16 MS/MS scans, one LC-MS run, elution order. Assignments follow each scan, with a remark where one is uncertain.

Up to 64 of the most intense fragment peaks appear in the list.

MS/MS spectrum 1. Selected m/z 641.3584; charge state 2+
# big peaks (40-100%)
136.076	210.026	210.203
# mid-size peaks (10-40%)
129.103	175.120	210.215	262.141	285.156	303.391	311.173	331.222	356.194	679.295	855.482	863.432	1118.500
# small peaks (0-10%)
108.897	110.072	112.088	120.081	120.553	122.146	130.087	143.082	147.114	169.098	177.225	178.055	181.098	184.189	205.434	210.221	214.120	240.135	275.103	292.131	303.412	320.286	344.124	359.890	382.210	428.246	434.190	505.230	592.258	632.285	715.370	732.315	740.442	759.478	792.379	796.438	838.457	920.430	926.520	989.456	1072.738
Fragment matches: 112.088: imm R-NH3, 143.082: b2, 175.120: y1, 214.120: b3, 285.156: b4, 331.222: y2, 356.194: b5, 428.246: y8++, 838.457: y8-NH3, 855.482: y8, 926.520: y9
Proposed peptide: AAAAAAPGGAIERR
Assignment confidence: 0.99
Precursor mass error: +5.7 ppm
Matched intensity: 18%
Bond coverage: 7 of 13

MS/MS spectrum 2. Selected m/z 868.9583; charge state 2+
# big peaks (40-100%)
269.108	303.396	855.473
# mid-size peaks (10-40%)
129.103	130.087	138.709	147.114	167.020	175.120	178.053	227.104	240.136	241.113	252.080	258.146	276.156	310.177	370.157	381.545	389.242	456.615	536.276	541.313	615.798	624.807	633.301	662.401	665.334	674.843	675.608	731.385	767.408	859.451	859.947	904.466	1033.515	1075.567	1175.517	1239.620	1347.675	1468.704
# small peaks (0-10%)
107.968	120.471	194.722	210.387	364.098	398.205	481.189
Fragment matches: 129.103: y1-H2O, 130.087: y1-NH3, 147.114: y1, 258.146: a3, 276.156: y2, 389.242: y3, 541.313: b5, 615.798: b11-H2O++, 624.807: b11++, 665.334: b12-H2O++, 767.408: b7, 859.451: p-H2O++, 859.947: p-NH3++, 904.466: b8, 1033.515: b9, 1347.675: b12
Proposed peptide: EGVVRPEHEQSVLEK as its M+1 isotope
Assignment confidence: 0.99
Matched intensity: 32%
Bond coverage: 8 of 14

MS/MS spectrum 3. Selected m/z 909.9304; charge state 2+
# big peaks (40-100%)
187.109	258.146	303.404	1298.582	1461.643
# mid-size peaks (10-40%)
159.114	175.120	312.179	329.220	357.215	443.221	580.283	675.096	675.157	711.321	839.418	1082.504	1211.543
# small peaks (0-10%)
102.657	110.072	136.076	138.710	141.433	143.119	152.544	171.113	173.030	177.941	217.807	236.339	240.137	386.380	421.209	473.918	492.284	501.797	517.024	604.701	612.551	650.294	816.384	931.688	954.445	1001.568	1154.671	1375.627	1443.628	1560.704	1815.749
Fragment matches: 110.072: imm H, 136.076: imm Y, 143.119: int(VA-CO), 159.114: a2, 171.113: int(VA), 175.120: y1, 187.109: b2, 240.137: b3-H2O, 258.146: b3, 312.179: y2, 329.220: a4, 357.215: b4, 421.209: int(AVYS), 443.221: y3, 580.283: y4, 711.321: y5, 816.384: y13++, 839.418: y6, 954.445: y7, 1082.504: y8, 1211.543: y9, 1298.582: y10, 1375.627: b12, 1443.628: y11-H2O, 1461.643: y11, 1560.704: y12
Proposed peptide: SVAVYSEQDKMHMHR as its M+1 isotope
Assignment confidence: 0.99
Matched intensity: 73%
Bond coverage: 13 of 14

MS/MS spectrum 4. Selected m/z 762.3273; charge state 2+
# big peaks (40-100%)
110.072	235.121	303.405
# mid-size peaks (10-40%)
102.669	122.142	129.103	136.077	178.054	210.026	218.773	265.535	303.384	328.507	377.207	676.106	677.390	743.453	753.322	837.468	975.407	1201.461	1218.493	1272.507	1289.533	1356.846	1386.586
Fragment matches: none
Proposed peptide: not identified

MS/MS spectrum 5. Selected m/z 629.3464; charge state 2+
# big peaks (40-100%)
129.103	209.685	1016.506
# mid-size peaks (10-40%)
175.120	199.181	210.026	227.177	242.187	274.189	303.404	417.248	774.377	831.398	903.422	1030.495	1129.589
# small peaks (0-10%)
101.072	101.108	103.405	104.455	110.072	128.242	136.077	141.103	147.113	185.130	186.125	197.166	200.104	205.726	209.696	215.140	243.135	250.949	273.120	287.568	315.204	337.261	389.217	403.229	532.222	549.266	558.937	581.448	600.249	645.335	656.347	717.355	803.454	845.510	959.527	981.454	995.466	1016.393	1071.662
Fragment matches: 101.072: imm Q, 101.108: a1, 175.120: y1, 242.187: b2, 273.120: y2-NH3, 337.261: b3-H2O, 403.229: y3, 645.335: y5, 774.377: y6, 903.422: y7, 1016.506: y8, 1129.589: y9
Proposed peptide: KLIEEQNLDR
Assignment confidence: 0.99
Precursor mass error: +4.6 ppm
Matched intensity: 29%
Bond coverage: 7 of 9

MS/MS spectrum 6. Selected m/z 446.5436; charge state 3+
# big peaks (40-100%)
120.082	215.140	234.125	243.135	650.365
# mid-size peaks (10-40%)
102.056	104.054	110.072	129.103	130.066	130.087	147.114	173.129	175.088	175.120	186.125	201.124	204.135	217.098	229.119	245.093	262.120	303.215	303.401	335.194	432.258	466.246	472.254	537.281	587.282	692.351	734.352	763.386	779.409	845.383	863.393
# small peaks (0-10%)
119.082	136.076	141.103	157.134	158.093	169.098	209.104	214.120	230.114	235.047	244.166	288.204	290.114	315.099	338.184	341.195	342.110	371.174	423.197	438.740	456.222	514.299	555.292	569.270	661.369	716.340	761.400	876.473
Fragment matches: 102.056: imm E, 110.072: imm H, 120.082: imm F, 129.103: y1-H2O, 130.087: y1-NH3, 147.114: y1, 234.125: a2, 245.093: b2-NH3, 262.120: b2, 335.194: y3, 423.197: y7-H2O++, 472.254: y4, 569.270: y5-H2O, 587.282: y5, 716.340: y6-H2O, 734.352: y6, 845.383: y7-H2O, 863.393: y7
Proposed peptide: NFNVEFN(deam)HSTK
Assignment confidence: 0.99
Precursor mass error: +3.1 ppm
Matched intensity: 36%
Bond coverage: 7 of 10

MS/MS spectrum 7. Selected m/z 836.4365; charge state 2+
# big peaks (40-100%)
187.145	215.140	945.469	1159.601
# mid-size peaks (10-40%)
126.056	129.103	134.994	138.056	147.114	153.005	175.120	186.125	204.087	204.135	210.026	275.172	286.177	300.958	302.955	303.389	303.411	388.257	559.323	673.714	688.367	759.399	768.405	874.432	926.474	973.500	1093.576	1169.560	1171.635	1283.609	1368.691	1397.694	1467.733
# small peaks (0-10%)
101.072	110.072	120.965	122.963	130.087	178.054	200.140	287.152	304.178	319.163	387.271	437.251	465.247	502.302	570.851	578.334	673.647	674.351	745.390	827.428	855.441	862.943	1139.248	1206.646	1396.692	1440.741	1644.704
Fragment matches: 129.103: y1-H2O, 130.087: y1-NH3, 147.114: y1, 186.125: y2-H2O, 204.135: y2, 275.172: y3, 287.152: b2-NH3, 304.178: b2, 388.257: y4, 502.302: y5, 688.367: y7, 745.390: y8, 768.405: b6, 827.428: p-NH3++, 855.441: b7, 926.474: b8, 1169.560: b11, 1283.609: b12, 1368.691: a13, 1396.692: b13, 1397.694: b13 M+1, 1467.733: b14
Proposed peptide: FRYTSLSAGGENLAGK as its M+1 isotope
Assignment confidence: 0.99
Matched intensity: 28%
Bond coverage: 10 of 15

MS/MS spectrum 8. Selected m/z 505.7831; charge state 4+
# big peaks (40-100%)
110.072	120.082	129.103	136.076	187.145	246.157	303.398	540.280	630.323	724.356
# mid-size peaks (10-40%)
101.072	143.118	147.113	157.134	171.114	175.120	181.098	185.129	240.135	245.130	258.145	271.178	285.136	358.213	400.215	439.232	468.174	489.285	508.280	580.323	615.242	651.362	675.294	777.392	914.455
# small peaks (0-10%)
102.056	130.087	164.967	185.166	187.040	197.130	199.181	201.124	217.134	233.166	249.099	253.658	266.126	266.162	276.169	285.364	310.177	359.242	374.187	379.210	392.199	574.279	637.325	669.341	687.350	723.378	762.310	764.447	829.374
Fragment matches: 101.072: imm Q, 110.072: imm H, 120.082: imm F, 175.120: y1, 181.098: y3++, 246.157: y2, 266.162: b2, 379.210: int(LQH), 580.323: b6, 630.323: y6, 764.447: b8, 777.392: y7, 914.455: y8
Proposed peptide: KHTAAALAVLQHFPATDAR as its M+2 isotope
Assignment confidence: 0.99
Matched intensity: 37%
Bond coverage: 9 of 18

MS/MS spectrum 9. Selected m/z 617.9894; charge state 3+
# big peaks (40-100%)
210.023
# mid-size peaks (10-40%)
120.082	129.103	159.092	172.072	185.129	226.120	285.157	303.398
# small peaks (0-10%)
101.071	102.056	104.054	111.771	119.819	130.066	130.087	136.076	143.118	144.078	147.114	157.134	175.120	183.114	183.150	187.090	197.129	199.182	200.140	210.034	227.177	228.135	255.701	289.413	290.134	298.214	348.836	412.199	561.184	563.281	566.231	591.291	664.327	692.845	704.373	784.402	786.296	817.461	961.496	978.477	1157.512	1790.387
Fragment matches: 101.071: imm Q, 102.056: imm E, 129.103: y1-H2O, 130.087: y1-NH3, 144.078: a2, 147.114: y1, 172.072: b2, 285.157: b3, 563.281: y7, 664.327: y8, 784.402: y16++, 961.496: b9, 1157.512: y12
Proposed peptide: NGIALLIDEVQTGGGSTGK + a sodium ion in place of a proton (+21.982 Da) (site open)
Assignment confidence: 0.40
Close rivals: anything else (0.60)

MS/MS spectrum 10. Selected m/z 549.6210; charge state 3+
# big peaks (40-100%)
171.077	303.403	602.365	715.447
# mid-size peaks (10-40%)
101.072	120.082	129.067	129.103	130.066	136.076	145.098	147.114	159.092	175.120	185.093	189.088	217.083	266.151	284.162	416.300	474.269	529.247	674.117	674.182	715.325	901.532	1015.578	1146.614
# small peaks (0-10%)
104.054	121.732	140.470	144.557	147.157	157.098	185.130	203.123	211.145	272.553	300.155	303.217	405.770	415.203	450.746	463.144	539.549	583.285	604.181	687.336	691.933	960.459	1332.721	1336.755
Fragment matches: 104.054: imm M, 129.103: y1-H2O, 147.114: y1, 159.092: imm W, 189.088: a2, 217.083: b2, 266.151: int(PSV-H2O), 284.162: int(PSV), 300.155: int(LGE), 303.217: y2, 415.203: int(PSVM), 416.300: y3, 529.247: int(PSVMN), 602.365: y5, 715.325: int(PSVMNW), 715.447: y6, 901.532: y7, 1015.578: y8, 1146.614: y9, 1332.721: y11
Proposed peptide: TDPSVMNWLGELRK as its M+1 isotope
Assignment confidence: 0.99
Matched intensity: 50%
Bond coverage: 10 of 13

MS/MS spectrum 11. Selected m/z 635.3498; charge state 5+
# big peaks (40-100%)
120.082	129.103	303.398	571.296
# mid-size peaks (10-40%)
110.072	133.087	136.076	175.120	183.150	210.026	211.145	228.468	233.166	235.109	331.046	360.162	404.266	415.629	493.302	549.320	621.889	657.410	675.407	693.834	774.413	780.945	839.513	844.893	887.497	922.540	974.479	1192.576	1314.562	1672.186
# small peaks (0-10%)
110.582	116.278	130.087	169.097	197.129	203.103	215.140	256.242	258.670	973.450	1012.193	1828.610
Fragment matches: 110.072: imm H, 120.082: imm F, 136.076: imm Y, 175.120: y1, 233.166: a2, 360.162: int(LMD), 493.302: y8++, 657.410: y11++, 693.834: b12++, 974.479: b8, 1192.576: b10
Proposed peptide: IFADRENQFAHGILMDSLKPYAILRPR as its M+1 isotope
Assignment confidence: 0.90
Matched intensity: 28%
Bond coverage: 6 of 26

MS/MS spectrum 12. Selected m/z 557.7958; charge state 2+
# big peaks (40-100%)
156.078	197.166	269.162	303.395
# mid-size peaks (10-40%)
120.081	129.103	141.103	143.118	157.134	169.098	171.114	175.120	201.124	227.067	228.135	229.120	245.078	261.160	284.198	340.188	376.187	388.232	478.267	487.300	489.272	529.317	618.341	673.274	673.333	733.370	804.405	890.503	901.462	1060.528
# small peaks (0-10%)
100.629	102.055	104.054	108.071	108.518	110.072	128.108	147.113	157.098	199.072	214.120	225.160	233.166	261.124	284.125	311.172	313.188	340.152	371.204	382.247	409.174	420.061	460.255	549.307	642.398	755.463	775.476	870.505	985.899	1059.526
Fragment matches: 102.055: a1, 110.072: imm H, 120.081: imm F, 156.078: y1, 227.067: b2-H2O, 245.078: b2, 269.162: y2, 340.152: b3-H2O, 376.187: int(DLF), 382.247: y3, 489.272: int(LDLF), 529.317: y4, 642.398: y5, 870.505: y7
Proposed peptide: EDLDLFILH
Assignment confidence: 0.99
Precursor mass error: +5.8 ppm
Matched intensity: 24%
Bond coverage: 6 of 8

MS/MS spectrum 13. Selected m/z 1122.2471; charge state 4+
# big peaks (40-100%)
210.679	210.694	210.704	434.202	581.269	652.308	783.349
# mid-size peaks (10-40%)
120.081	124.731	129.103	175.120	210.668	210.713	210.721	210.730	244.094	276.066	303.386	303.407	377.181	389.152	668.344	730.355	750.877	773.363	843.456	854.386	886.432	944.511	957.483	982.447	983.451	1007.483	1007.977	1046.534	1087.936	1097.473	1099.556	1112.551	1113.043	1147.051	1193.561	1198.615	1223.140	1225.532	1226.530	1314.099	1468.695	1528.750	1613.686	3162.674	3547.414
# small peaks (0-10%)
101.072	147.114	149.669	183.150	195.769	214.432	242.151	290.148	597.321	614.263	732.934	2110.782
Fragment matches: 101.072: imm Q, 120.081: imm F, 175.120: y1, 242.151: int(LQ), 244.094: int(DQ), 276.066: int(DC(cam)), 290.148: y2, 377.181: y3, 389.152: int(LDC(cam)), 434.202: y4, 581.269: y5, 614.263: int(PIC(cam)DQ), 652.308: y6, 773.363: b7, 783.349: y7, 854.386: y8, 982.447: y9, 983.451: y9 M+1, 1007.483: b17++, 1007.977: b17++ M+1, 1097.473: y10, 1112.551: b19++, 1225.532: y11, 1226.530: y11 M+1, 1314.099: b22++, 1528.750: b13, 1613.686: y14
Proposed peptide: AREGVMEFLLMNHPLDC(cam)PIC(cam)DQGGEC(cam)DLQDQAMAFGSDR as its M+3 isotope
Assignment confidence: 0.90
Matched intensity: 49%
Bond coverage: 17 of 38

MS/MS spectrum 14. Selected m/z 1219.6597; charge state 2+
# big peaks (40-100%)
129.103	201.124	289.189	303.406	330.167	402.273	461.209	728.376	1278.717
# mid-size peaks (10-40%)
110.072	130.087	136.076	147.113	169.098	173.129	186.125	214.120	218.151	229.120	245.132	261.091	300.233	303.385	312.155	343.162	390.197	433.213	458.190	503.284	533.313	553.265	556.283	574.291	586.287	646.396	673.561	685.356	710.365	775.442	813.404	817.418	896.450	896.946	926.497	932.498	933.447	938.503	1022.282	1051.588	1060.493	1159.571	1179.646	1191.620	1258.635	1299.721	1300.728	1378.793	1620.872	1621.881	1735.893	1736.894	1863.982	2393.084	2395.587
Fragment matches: 129.103: y1-H2O, 130.087: y1-NH3, 136.076: imm Y, 147.113: y1, 173.129: a2, 201.124: b2, 218.151: y2, 229.120: int(VE), 245.132: int(ML), 261.091: int(EM), 289.189: y3, 312.155: b3-H2O, 330.167: b3, 343.162: int(DQV), 402.273: y4, 433.213: a4, 458.190: int(DDQV), 461.209: b4, 533.313: y5, 556.283: b5-H2O, 574.291: b5, 646.396: y6, 685.356: b6-NH3, 775.442: y7, 817.418: b7, 896.450: b15++, 896.946: b15++ M+1, 932.498: y16++, 938.503: y8, 1051.588: y9, 1060.493: b9, 1159.571: b10, 1179.646: y10, 1258.635: b11, 1278.717: y11, 1620.872: y14, 1621.881: y14 M+1, 1735.893: y15, 1736.894: y15 M+1, 1863.982: y16
Proposed peptide: TVEMLKDDQVVQLYELMLAAK as its M+1 isotope
Assignment confidence: 0.90
Matched intensity: 66%
Bond coverage: 18 of 20

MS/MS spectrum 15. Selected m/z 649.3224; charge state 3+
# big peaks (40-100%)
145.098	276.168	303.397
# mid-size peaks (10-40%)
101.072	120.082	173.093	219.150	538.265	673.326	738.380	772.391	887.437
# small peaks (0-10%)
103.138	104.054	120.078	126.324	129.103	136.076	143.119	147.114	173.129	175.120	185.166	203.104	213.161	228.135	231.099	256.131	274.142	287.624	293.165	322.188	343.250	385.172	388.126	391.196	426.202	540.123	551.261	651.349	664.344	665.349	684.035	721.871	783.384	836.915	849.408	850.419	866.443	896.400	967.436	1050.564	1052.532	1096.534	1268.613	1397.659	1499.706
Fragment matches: 101.072: imm Q, 120.082: imm F, 145.098: a2, 173.093: b2, 175.120: y1, 203.104: int(TE-CO), 231.099: int(TE), 256.131: b3-H2O, 274.142: b3, 276.168: y2, 385.172: b4-H2O, 391.196: y3, 538.265: y4, 651.349: y5, 721.871: y13++, 738.380: y6, 772.391: y14++, 836.915: y15++, 849.408: y7-NH3, 866.443: y7, 887.437: y16++, 896.400: b9, 967.436: b10, 1050.564: y9
Proposed peptide: TATETAALDALQSIFDTR with a sodium ion in place of a proton (+21.982 Da) (unlocalised)
Assignment confidence: 0.90

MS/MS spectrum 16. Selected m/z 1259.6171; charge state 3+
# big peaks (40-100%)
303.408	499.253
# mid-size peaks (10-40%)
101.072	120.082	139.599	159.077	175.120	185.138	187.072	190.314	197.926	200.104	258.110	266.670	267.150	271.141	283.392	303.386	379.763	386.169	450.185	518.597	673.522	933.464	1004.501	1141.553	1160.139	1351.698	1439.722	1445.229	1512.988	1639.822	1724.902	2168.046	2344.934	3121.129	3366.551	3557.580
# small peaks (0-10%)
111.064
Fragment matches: 101.072: imm Q, 120.082: imm F, 159.077: a2, 175.120: y1, 187.072: b2, 258.110: b3, 271.141: int(AAQ), 386.169: b4, 499.253: b5, 933.464: y9, 1004.501: y10, 1141.553: y11, 1351.698: y26++, 1439.722: y14, 1724.902: y17
Proposed peptide: DAAQLC(cam)TQGESLDTLGMFIALTGLQHAGQAMNTGVR as its M+1 isotope
Assignment confidence: 0.85
Close rivals: anything else (0.15)
Matched intensity: 41%
Bond coverage: 11 of 35

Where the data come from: This sample is of Drosophila melanogaster origin. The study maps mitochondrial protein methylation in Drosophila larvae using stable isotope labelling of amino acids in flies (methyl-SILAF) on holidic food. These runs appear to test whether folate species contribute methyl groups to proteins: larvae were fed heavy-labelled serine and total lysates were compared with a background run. Digestion was done with trypsin. MS/MS fragmentation: HCD.